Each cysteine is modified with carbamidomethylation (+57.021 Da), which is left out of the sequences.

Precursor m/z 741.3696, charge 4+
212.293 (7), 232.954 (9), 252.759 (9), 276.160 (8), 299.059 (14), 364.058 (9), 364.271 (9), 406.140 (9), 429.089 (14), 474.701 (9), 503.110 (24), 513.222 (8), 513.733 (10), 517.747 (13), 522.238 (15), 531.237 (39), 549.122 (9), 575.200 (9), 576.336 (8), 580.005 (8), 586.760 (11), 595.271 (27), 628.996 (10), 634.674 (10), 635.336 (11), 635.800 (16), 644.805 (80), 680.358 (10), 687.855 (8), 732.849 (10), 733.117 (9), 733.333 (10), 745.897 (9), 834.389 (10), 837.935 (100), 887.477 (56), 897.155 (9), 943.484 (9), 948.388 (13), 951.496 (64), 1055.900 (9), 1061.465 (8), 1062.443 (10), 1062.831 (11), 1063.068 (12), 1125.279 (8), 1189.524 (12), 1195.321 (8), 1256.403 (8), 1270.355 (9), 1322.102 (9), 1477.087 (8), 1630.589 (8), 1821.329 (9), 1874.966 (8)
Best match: GGCERETTGIQVWNEVFVIDRPNGTK, probability 0.60; else another sequence or form, probability 0.40
Precursor neutral mass: 2961.449 Da
Explained peaks: 474.701 [b9²⁺]; 522.238 [b10-H2O²⁺]; 531.237 [b10²⁺]; 586.760 [b11-NH3²⁺]; 595.271 [b11²⁺]; 634.674 [y16³⁺]; 635.800 [b12-H2O²⁺]; 644.805 [b12²⁺]; 837.935 [y14²⁺]; 887.477 [y15²⁺]; 948.388 [b9]; 951.496 [y16²⁺]; 1061.465 [b10]; 1189.524 [b11]

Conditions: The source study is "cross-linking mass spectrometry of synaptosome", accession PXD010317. In terms of species, the sample is from Mus musculus. Recorded for this sample: run type: fraction series; strain: C57BL/6; material: cerebellum; extract: synaptosome fraction; treatment: DSSO cross-linking; fraction: SCX fraction 19. The protein sample was treated with trypsin for digestion. Data were collected with CID fragmentation on LTQ Orbitrap Elite.